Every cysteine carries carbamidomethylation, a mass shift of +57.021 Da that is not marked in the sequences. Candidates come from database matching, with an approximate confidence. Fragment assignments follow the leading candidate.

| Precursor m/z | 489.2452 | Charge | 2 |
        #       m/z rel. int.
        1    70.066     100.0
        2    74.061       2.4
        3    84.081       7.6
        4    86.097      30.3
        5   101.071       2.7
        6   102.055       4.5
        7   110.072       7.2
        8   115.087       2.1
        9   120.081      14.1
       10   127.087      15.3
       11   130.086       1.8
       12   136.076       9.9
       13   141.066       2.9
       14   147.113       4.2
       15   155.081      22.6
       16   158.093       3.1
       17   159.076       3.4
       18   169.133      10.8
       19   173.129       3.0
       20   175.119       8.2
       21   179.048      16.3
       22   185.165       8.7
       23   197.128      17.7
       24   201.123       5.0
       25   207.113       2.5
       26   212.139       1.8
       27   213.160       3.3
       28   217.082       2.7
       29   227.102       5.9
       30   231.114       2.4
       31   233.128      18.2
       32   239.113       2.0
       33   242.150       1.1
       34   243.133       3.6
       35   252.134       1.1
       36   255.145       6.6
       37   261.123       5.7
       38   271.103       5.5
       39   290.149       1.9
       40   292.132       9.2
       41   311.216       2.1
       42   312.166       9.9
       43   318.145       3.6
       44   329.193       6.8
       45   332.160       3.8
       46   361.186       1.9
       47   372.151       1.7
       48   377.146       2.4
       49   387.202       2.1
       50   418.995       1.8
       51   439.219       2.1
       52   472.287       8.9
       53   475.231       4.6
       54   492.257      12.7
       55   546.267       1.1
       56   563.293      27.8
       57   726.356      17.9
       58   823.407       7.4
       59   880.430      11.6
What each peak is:
175.119 → y1
329.193 → y3
492.257 → y4
563.293 → y5
726.356 → y6
823.407 → y7
880.430 → y8
155.081 → b2
252.134 → b3
158.093 → y1-17
255.145 → y2-17
312.166 → y3-17
475.231 → y4-17
546.267 → y5-17
127.087 → a2
233.128 → internal-PY-28
261.123 → internal-PY
318.145 → internal-GPY
332.160 → internal-PYA
70.066 → imm(P)
136.076 → imm(Y)
Best hit: PGPYAYGPR
Confidence: 0.99
Close rivals: nothing close
Modifications: none | Formula: C46H64N12O12 | Precursor error: -0.8 ppm | Explained intensity: 59% | Cleavages seen: 7 of 8 | Organism: Saccharomyces cerevisiae | Peptide ends: one end was not made by the enzyme | Order not shown by the fragments: G7-P8

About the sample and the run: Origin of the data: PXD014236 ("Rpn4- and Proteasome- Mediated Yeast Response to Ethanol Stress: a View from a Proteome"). The sample was taken from Saccharomyces cerevisiae. Recorded for this sample: medium: YPD. Proteolysis was carried out with trypsin. Instrument of acquisition: Q Exactive HF.